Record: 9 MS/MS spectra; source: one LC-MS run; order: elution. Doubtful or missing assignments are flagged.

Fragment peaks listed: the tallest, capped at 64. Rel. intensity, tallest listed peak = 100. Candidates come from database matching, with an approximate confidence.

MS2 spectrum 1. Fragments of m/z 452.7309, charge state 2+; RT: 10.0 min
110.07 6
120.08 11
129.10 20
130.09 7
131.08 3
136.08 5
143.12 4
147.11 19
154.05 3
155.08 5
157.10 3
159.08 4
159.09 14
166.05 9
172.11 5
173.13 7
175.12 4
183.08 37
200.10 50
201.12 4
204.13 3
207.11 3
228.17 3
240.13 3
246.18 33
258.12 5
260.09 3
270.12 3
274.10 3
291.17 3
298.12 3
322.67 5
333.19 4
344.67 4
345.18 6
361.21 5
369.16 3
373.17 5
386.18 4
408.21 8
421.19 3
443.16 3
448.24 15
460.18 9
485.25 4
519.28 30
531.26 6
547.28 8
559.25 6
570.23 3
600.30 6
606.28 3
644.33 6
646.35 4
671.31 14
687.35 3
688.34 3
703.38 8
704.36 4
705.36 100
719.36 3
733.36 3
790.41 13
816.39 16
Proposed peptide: AQWASDVK (0.99)
PTMs: none; Matched intensity: 67%; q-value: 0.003; Precursor neutral mass: 903.447 Da; Order not shown by the fragments: A1-Q2
Assignments:
110.07 6 n/a
120.08 11 n/a
129.10 20 y1-H2O
130.09 7 y1-NH3
131.08 3 internal AS-CO
136.08 5 n/a
143.12 4 n/a
147.11 19 y1
154.05 3 n/a
155.08 5 n/a
157.10 3 n/a
159.08 4 internal AS
159.09 14 imm(W)
166.05 9 n/a
172.11 5 a2
173.13 7 n/a
175.12 4 n/a
183.08 37 b2-NH3
200.10 50 b2
201.12 4 n/a
204.13 3 n/a
207.11 3 n/a
228.17 3 y2-H2O
240.13 3 n/a
246.18 33 y2
258.12 5 internal WA
260.09 3 n/a
270.12 3 n/a
274.10 3 internal ASD
291.17 3 n/a
298.12 3 n/a
322.67 5 n/a
333.19 4 n/a
344.67 4 y6-NH3^2
345.18 6 n/a
361.21 5 y3
369.16 3 b3-NH3
373.17 5 internal ASDV
386.18 4 b3
408.21 8 y7-H2O^2
421.19 3 n/a
443.16 3 n/a
448.24 15 y4
460.18 9 internal WASD
485.25 4 n/a
519.28 30 y5
531.26 6 n/a
547.28 8 n/a
559.25 6 n/a
570.23 3 n/a
600.30 6 n/a
606.28 3 n/a
644.33 6 n/a
646.35 4 n/a
671.31 14 n/a
687.35 3 y6-H2O
688.34 3 n/a
703.38 8 n/a
704.36 4 n/a
705.36 100 y6
719.36 3 n/a
733.36 3 n/a
790.41 13 n/a
816.39 16 y7-NH3

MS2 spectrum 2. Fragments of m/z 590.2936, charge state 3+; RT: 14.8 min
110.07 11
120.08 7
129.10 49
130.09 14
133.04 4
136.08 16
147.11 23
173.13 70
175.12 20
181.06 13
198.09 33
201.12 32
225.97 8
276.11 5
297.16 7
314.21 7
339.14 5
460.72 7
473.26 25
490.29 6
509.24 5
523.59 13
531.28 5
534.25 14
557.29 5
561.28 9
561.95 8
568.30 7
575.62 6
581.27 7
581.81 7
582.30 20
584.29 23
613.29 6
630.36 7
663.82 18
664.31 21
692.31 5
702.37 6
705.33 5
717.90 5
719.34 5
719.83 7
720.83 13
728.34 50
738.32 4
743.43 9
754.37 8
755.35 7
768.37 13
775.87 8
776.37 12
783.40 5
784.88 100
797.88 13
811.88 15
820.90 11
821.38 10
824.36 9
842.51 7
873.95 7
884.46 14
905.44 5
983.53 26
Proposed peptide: SLLETEESRPVGTGGSK, carrying a sodium ion in place of a proton (+21.982 Da) at an undetermined site (0.90)
Precursor neutral mass: 1767.859 Da
Assignments:
110.07 11 n/a
120.08 7 n/a
129.10 49 y1-H2O
130.09 14 y1-NH3
133.04 4 n/a
136.08 16 n/a
147.11 23 y1
173.13 70 a2
175.12 20 n/a
181.06 13 n/a
198.09 33 n/a
201.12 32 b2
225.97 8 n/a
276.11 5 n/a
297.16 7 n/a
314.21 7 b3
339.14 5 n/a
460.72 7 n/a
473.26 25 y10^2
490.29 6 n/a
509.24 5 n/a
523.59 13 y15^3
531.28 5 n/a
534.25 14 b9^2
557.29 5 n/a
561.28 9 y16^3
561.95 8 n/a
568.30 7 n/a
575.62 6 n/a
581.27 7 n/a
581.81 7 n/a
582.30 20 n/a
584.29 23 precursor-H2O^3
613.29 6 y12^2
630.36 7 n/a
663.82 18 y13^2
664.31 21 n/a
692.31 5 n/a
702.37 6 y8
705.33 5 n/a
717.90 5 n/a
719.34 5 y14-H2O^2
719.83 7 y14-NH3^2
720.83 13 n/a
728.34 50 y14^2
738.32 4 n/a
743.43 9 n/a
754.37 8 n/a
755.35 7 n/a
768.37 13 b15^2
775.87 8 y15-H2O^2
776.37 12 y15-NH3^2
783.40 5 n/a
784.88 100 y15^2
797.88 13 n/a
811.88 15 b16^2
820.90 11 n/a
821.38 10 n/a
824.36 9 b7
842.51 7 n/a
873.95 7 n/a
884.46 14 n/a
905.44 5 n/a
983.53 26 n/a

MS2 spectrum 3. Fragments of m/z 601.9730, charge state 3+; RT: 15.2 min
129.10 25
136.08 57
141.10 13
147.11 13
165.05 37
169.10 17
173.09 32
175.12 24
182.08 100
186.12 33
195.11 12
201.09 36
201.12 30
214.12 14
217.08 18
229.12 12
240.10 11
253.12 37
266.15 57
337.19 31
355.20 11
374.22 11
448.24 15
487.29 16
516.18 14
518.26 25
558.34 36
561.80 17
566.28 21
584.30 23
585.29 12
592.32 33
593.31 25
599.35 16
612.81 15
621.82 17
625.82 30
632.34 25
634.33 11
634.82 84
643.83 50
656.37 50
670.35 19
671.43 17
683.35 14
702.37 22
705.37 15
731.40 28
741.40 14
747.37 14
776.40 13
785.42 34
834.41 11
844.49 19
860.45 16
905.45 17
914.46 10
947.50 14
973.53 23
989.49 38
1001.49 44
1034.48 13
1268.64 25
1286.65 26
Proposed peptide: VGAVTHHPVGETTPPAAY (0.90)
PTMs: none; Matched intensity: 39%; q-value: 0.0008; Precursor neutral mass: 1802.897 Da; Order not shown by the fragments: V1-H7, P8-T12, P14-A16
Assignments:
129.10 25 a2
136.08 57 imm(Y)
141.10 13 n/a
147.11 13 n/a
165.05 37 n/a
169.10 17 n/a
173.09 32 n/a
175.12 24 n/a
182.08 100 y1
186.12 33 n/a
195.11 12 n/a
201.09 36 n/a
201.12 30 n/a
214.12 14 n/a
217.08 18 n/a
229.12 12 n/a
240.10 11 n/a
253.12 37 y2
266.15 57 internal PPA
337.19 31 internal PPAA
355.20 11 n/a
374.22 11 n/a
448.24 15 n/a
487.29 16 n/a
516.18 14 n/a
518.26 25 y5
558.34 36 n/a
561.80 17 n/a
566.28 21 n/a
584.30 23 b12-H2O^2
585.29 12 internal PVGETT
592.32 33 n/a
593.31 25 b12^2
599.35 16 n/a
612.81 15 n/a
621.82 17 n/a
625.82 30 n/a
632.34 25 n/a
634.33 11 n/a
634.82 84 b13-H2O^2
643.83 50 b13^2
656.37 50 n/a
670.35 19 n/a
671.43 17 n/a
683.35 14 b14-H2O^2
702.37 22 b7
705.37 15 n/a
731.40 28 n/a
741.40 14 n/a
747.37 14 n/a
776.40 13 b16^2
785.42 34 n/a
834.41 11 n/a
844.49 19 n/a
860.45 16 n/a
905.45 17 n/a
914.46 10 n/a
947.50 14 n/a
973.53 23 n/a
989.49 38 n/a
1001.49 44 n/a
1034.48 13 n/a
1268.64 25 b13-H2O
1286.65 26 b13

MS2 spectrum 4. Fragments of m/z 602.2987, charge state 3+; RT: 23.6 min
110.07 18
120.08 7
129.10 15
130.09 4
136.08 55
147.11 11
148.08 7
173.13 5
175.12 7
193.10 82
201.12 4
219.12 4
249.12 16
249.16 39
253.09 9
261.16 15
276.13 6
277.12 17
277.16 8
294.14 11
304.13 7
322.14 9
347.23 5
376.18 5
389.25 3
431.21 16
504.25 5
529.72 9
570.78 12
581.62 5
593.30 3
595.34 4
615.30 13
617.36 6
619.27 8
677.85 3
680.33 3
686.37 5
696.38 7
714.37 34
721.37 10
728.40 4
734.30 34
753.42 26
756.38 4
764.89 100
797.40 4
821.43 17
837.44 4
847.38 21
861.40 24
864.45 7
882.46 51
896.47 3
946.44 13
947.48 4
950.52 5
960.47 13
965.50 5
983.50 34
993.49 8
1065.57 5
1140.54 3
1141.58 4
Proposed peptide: KLEEDVLLMDDQN(deam)NK (0.50)
Precursor neutral mass: 1803.874 Da
Assignments:
110.07 18 n/a
120.08 7 n/a
129.10 15 y1-H2O
130.09 4 y1-NH3
136.08 55 n/a
147.11 11 y1
148.08 7 n/a
173.13 5 n/a
175.12 7 n/a
193.10 82 n/a
201.12 4 n/a
219.12 4 n/a
249.12 16 n/a
249.16 39 n/a
253.09 9 n/a
261.16 15 y2
276.13 6 n/a
277.12 17 n/a
277.16 8 n/a
294.14 11 n/a
304.13 7 n/a
322.14 9 n/a
347.23 5 n/a
376.18 5 y3
389.25 3 n/a
431.21 16 n/a
504.25 5 y4
529.72 9 n/a
570.78 12 n/a
581.62 5 n/a
593.30 3 n/a
595.34 4 n/a
615.30 13 b5
617.36 6 n/a
619.27 8 y5
677.85 3 n/a
680.33 3 n/a
686.37 5 a6
696.38 7 n/a
714.37 34 b6
721.37 10 n/a
728.40 4 n/a
734.30 34 y6
753.42 26 n/a
756.38 4 n/a
764.89 100 n/a
797.40 4 n/a
821.43 17 n/a
837.44 4 n/a
847.38 21 n/a
861.40 24 n/a
864.45 7 n/a
882.46 51 n/a
896.47 3 n/a
946.44 13 n/a
947.48 4 n/a
950.52 5 n/a
960.47 13 n/a
965.50 5 n/a
983.50 34 n/a
993.49 8 n/a
1065.57 5 n/a
1140.54 3 n/a
1141.58 4 n/a

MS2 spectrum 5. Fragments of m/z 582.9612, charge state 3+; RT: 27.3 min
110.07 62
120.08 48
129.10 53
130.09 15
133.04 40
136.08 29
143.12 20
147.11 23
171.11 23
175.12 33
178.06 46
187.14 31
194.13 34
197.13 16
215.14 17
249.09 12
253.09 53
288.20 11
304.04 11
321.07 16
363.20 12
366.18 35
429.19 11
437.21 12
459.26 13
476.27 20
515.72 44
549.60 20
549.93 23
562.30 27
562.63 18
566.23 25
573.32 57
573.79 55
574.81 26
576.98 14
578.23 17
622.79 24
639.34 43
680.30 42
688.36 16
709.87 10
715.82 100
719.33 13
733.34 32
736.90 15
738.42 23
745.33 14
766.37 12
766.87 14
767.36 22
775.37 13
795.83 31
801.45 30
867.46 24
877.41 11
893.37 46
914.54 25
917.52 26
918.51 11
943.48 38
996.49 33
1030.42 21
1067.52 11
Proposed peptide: VPLTDNTFIEQHM(ox)GK with an M+1 precursor (0.35)
Precursor neutral mass: 1745.862 Da (M+1 peak)
Assignments:
110.07 62 imm(H)
120.08 48 imm(F)
129.10 53 y1-H2O
130.09 15 y1-NH3
133.04 40 n/a
136.08 29 n/a
143.12 20 n/a
147.11 23 y1
171.11 23 n/a
175.12 33 n/a
178.06 46 n/a
187.14 31 n/a
194.13 34 n/a
197.13 16 b2
215.14 17 n/a
249.09 12 n/a
253.09 53 n/a
288.20 11 n/a
304.04 11 n/a
321.07 16 n/a
363.20 12 n/a
366.18 35 n/a
429.19 11 n/a
437.21 12 n/a
459.26 13 n/a
476.27 20 n/a
515.72 44 n/a
549.60 20 y14^3
549.93 23 y14^3 13C
562.30 27 n/a
562.63 18 n/a
566.23 25 n/a
573.32 57 n/a
573.79 55 n/a
574.81 26 n/a
576.98 14 n/a
578.23 17 n/a
622.79 24 n/a
639.34 43 n/a
680.30 42 n/a
688.36 16 n/a
709.87 10 n/a
715.82 100 n/a
719.33 13 n/a
733.34 32 n/a
736.90 15 n/a
738.42 23 n/a
745.33 14 y6
766.37 12 y13-H2O^2
766.87 14 y13-NH3^2
767.36 22 y13-NH3^2 13C
775.37 13 y13^2
795.83 31 n/a
801.45 30 n/a
867.46 24 n/a
877.41 11 n/a
893.37 46 n/a
914.54 25 n/a
917.52 26 n/a
918.51 11 n/a
943.48 38 n/a
996.49 33 n/a
1030.42 21 n/a
1067.52 11 n/a

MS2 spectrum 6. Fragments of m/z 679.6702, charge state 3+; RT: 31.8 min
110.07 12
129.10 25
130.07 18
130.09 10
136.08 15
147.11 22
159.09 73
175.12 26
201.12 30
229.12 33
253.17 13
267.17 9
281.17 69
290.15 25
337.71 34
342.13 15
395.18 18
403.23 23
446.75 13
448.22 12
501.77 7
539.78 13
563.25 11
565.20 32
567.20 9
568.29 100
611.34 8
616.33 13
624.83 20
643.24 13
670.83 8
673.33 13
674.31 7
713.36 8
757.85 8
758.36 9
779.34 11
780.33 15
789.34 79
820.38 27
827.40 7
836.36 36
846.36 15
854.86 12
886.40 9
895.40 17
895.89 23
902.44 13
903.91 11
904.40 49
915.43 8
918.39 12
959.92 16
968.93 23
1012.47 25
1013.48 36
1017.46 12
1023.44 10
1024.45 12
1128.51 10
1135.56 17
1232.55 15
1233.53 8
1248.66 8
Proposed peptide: LRPH(cam)LMSQDIPEDWDK (0.70)
Precursor neutral mass: 2035.989 Da
Assignments:
110.07 12 imm(H)
129.10 25 y1-H2O
130.07 18 n/a
130.09 10 y1-NH3
136.08 15 n/a
147.11 22 y1
159.09 73 imm(W)
175.12 26 b3-H2O^2
201.12 30 internal DI-CO
229.12 33 internal DI
253.17 13 b2-NH3
267.17 9 n/a
281.17 69 b4^2
290.15 25 n/a
337.71 34 b5^2
342.13 15 internal PED
395.18 18 y6^2
403.23 23 b6^2
446.75 13 b7^2
448.22 12 y3
501.77 7 b8-H2O^2
539.78 13 n/a
563.25 11 y4
565.20 32 n/a
567.20 9 n/a
568.29 100 b9^2
611.34 8 n/a
616.33 13 n/a
624.83 20 b10^2
643.24 13 internal PEDWD
670.83 8 n/a
673.33 13 n/a
674.31 7 n/a
713.36 8 n/a
757.85 8 n/a
758.36 9 n/a
779.34 11 n/a
780.33 15 n/a
789.34 79 y6
820.38 27 n/a
827.40 7 n/a
836.36 36 n/a
846.36 15 n/a
854.86 12 n/a
886.40 9 n/a
895.40 17 n/a
895.89 23 n/a
902.44 13 y7
903.91 11 n/a
904.40 49 n/a
915.43 8 n/a
918.39 12 n/a
959.92 16 n/a
968.93 23 n/a
1012.47 25 n/a
1013.48 36 n/a
1017.46 12 y8
1023.44 10 n/a
1024.45 12 n/a
1128.51 10 n/a
1135.56 17 b9
1232.55 15 y10
1233.53 8 n/a
1248.66 8 b10

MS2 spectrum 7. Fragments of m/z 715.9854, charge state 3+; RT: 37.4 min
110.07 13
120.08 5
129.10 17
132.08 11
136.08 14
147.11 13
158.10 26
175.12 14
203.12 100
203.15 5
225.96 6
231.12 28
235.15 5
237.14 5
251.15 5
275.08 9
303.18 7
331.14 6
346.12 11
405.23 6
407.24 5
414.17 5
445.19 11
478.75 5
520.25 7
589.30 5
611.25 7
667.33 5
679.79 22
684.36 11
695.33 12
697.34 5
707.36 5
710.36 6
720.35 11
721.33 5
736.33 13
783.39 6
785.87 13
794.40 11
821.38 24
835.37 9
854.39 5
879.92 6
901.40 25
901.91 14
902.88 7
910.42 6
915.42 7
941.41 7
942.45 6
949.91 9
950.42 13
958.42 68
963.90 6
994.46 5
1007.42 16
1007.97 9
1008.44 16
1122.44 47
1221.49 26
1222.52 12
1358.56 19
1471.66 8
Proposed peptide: MVNC(cam)AVIHVN(deam)GDDAEDVMR (0.99)
PTMs: carbamidomethylation on C4 and deamidation on N10; Matched intensity: 65%; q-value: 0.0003; Precursor neutral mass: 2144.934 Da; Order not shown by the fragments: G11-D12, A14-E15, V17-M18
Assignments:
110.07 13 imm(H)
120.08 5 n/a
129.10 17 n/a
132.08 11 n/a
136.08 14 n/a
147.11 13 n/a
158.10 26 n/a
175.12 14 y1
203.12 100 y3^2
203.15 5 n/a
225.96 6 n/a
231.12 28 b2
235.15 5 n/a
237.14 5 internal HV
251.15 5 internal IH
275.08 9 internal NC(cam)
303.18 7 n/a
331.14 6 internal C(cam)AV
346.12 11 internal NC(cam)A
405.23 6 y3
407.24 5 n/a
414.17 5 n/a
445.19 11 internal VNC(cam)A
478.75 5 n/a
520.25 7 y4
589.30 5 n/a
611.25 7 y11^2
667.33 5 n/a
679.79 22 y12^2
684.36 11 n/a
695.33 12 n/a
697.34 5 n/a
707.36 5 n/a
710.36 6 n/a
720.35 11 y6
721.33 5 n/a
736.33 13 y13^2
783.39 6 n/a
785.87 13 y14^2
794.40 11 n/a
821.38 24 y15^2
835.37 9 y7
854.39 5 n/a
879.92 6 n/a
901.40 25 y16^2
901.91 14 n/a
902.88 7 n/a
910.42 6 n/a
915.42 7 n/a
941.41 7 n/a
942.45 6 n/a
949.91 9 y17-NH3^2
950.42 13 y17-NH3^2 13C
958.42 68 y17^2
963.90 6 n/a
994.46 5 n/a
1007.42 16 y9
1007.97 9 y18^2
1008.44 16 n/a
1122.44 47 y10
1221.49 26 y11
1222.52 12 n/a
1358.56 19 y12
1471.66 8 y13

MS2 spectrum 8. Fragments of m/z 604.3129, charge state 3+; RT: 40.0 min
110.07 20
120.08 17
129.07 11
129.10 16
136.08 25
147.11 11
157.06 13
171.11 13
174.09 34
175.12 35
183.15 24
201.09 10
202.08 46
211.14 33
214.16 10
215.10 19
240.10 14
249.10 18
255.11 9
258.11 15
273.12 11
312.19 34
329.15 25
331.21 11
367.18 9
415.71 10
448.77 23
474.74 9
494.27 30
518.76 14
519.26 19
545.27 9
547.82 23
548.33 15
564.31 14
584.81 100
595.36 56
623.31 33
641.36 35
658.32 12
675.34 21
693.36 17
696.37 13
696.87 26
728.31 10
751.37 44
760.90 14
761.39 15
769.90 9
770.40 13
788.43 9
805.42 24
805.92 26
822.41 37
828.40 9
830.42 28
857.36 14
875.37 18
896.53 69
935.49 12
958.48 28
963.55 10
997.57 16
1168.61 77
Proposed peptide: NSAEQLPIQHELFER (0.90)
PTMs: none; Matched intensity: 53%; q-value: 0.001; Precursor neutral mass: 1809.917 Da; Order not shown by the fragments: N1-S2, E4-Q5, P7-I8, L12-E14
Assignments:
110.07 20 imm(H)
120.08 17 imm(F)
129.07 11 n/a
129.10 16 n/a
136.08 25 n/a
147.11 11 n/a
157.06 13 n/a
171.11 13 n/a
174.09 34 a2
175.12 35 y1
183.15 24 internal LP-CO
201.09 10 internal AE
202.08 46 b2
211.14 33 internal LP
214.16 10 n/a
215.10 19 n/a
240.10 14 internal EQ-H2O
249.10 18 n/a
255.11 9 b3-H2O
258.11 15 internal EQ
273.12 11 b3
312.19 34 n/a
329.15 25 internal AEQ
331.21 11 n/a
367.18 9 n/a
415.71 10 y6^2
448.77 23 n/a
474.74 9 n/a
494.27 30 n/a
518.76 14 n/a
519.26 19 n/a
545.27 9 n/a
547.82 23 n/a
548.33 15 n/a
564.31 14 y4
584.81 100 y9^2
595.36 56 n/a
623.31 33 n/a
641.36 35 y10^2
658.32 12 n/a
675.34 21 y5-H2O
693.36 17 y5
696.37 13 y11-H2O^2
696.87 26 y11-NH3^2
728.31 10 n/a
751.37 44 n/a
760.90 14 y12-H2O^2
761.39 15 y12-NH3^2
769.90 9 y12^2
770.40 13 y12^2 13C
788.43 9 n/a
805.42 24 y13^2
805.92 26 y13^2 13C
822.41 37 n/a
828.40 9 n/a
830.42 28 y6
857.36 14 n/a
875.37 18 n/a
896.53 69 n/a
935.49 12 n/a
958.48 28 y7
963.55 10 n/a
997.57 16 n/a
1168.61 77 y9

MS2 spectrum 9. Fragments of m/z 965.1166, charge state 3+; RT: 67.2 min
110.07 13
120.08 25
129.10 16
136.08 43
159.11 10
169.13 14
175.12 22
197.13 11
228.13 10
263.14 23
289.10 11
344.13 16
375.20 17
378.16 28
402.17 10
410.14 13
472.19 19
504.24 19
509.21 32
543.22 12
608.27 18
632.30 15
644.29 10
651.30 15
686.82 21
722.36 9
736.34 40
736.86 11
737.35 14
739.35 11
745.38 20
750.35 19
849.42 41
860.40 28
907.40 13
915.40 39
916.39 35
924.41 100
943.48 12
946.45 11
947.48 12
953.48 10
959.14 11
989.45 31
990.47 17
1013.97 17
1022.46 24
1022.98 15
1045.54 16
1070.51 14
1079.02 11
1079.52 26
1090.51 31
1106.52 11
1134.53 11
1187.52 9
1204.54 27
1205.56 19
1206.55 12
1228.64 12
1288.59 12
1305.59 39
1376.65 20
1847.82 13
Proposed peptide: VDYMVQLPVPMDQATNTEDLQEAER with an M+1 precursor (0.99)
PTMs: none; Matched intensity: 69%; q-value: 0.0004; Precursor neutral mass: 2892.328 Da (M+1 peak); Order not shown by the fragments: V1-Y3, P10-Q13, A23-E24
Assignments:
110.07 13 n/a
120.08 25 n/a
129.10 16 n/a
136.08 43 imm(Y)
159.11 10 n/a
169.13 14 internal PV-CO
175.12 22 y1
197.13 11 internal PV
228.13 10 internal VQ
263.14 23 n/a
289.10 11 n/a
344.13 16 internal PMD
375.20 17 y3
378.16 28 b3
402.17 10 n/a
410.14 13 internal DYM
472.19 19 internal PMDQ
504.24 19 y4
509.21 32 b4
543.22 12 internal PMDQA
608.27 18 b5
632.30 15 y5
644.29 10 y11-H2O^2
651.30 15 n/a
686.82 21 n/a
722.36 9 n/a
736.34 40 b6
736.86 11 n/a
737.35 14 n/a
739.35 11 n/a
745.38 20 y6
750.35 19 n/a
849.42 41 b7
860.40 28 y7
907.40 13 n/a
915.40 39 y16-H2O^2
916.39 35 n/a
924.41 100 y16^2
943.48 12 n/a
946.45 11 b8
947.48 12 n/a
953.48 10 n/a
959.14 11 n/a
989.45 31 y8
990.47 17 n/a
1013.97 17 y18-NH3^2
1022.46 24 y18^2
1022.98 15 n/a
1045.54 16 b9
1070.51 14 y19-NH3^2
1079.02 11 y19^2
1079.52 26 y19^2 13C
1090.51 31 y9
1106.52 11 n/a
1134.53 11 y20-NH3^2
1187.52 9 y10-NH3
1204.54 27 y10
1205.56 19 n/a
1206.55 12 n/a
1228.64 12 n/a
1288.59 12 y11-NH3
1305.59 39 y11
1376.65 20 y12
1847.82 13 y16

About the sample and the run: This one is from Scophthalmus maximus. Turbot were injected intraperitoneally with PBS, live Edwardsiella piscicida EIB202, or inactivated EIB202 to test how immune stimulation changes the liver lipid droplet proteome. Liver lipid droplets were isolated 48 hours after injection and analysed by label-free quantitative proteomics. Recorded for this sample: material: liver lipid droplets; time: 48 hours post-injection; treatment: PBS injection (control). The peptides result from digestion with trypsin. MS instrument: Q Exactive HF | fragmentation: HCD.